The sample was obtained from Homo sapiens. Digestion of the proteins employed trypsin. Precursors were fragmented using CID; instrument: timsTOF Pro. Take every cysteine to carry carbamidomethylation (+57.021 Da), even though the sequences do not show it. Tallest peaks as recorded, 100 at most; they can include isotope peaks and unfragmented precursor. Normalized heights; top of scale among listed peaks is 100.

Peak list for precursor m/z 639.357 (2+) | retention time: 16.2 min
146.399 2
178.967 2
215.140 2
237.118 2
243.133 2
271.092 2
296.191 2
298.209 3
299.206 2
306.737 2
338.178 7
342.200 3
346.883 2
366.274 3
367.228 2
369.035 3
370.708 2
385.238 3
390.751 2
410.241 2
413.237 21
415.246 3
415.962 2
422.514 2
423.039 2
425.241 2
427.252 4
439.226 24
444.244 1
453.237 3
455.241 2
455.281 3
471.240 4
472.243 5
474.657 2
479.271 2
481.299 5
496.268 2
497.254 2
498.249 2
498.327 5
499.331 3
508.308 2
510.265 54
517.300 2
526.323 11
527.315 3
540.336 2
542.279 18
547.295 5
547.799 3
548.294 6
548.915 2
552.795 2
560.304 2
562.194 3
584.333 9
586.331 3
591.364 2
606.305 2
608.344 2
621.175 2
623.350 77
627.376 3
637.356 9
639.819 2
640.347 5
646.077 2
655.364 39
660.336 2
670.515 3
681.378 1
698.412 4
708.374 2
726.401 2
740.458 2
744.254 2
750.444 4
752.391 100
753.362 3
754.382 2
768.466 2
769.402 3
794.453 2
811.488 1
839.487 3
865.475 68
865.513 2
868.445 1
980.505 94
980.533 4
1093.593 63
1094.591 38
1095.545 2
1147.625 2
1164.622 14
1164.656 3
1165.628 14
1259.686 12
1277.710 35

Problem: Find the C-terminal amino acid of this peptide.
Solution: That is arginine (R).

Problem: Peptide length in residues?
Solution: It has 11 residues.

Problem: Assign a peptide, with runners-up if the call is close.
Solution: LALDLEIATYR
Probability correct: 85%
Next best: LALDIEIATYR (15%)

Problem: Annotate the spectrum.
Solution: y2 338.178, y3 439.226, y4 510.265, y5 623.350, y6 752.391, y7 865.475, y8 980.505, y9 1093.593, y9^2 547.295, y10 1164.622, b3 298.209, b4 413.237, b5 526.323, b6 655.364, b8 839.487, b5-H2O 508.308, b6-H2O 637.356, b7-H2O 750.444, a5 498.327, a8 811.488, parent 1277.710, int. LE-CO 215.140, int. LE 243.133, int. LDL 342.200, int. LEIA 427.252, int. LDLE 471.240, a5 M+1 499.331, y9^2 M+1 547.799, y9 M+1 1094.591, y10 M+1 1165.628

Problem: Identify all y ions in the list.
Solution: y2, y3, y4, y5, y6, y7, y8, y9 and y10.

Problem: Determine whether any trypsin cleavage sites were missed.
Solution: There are none.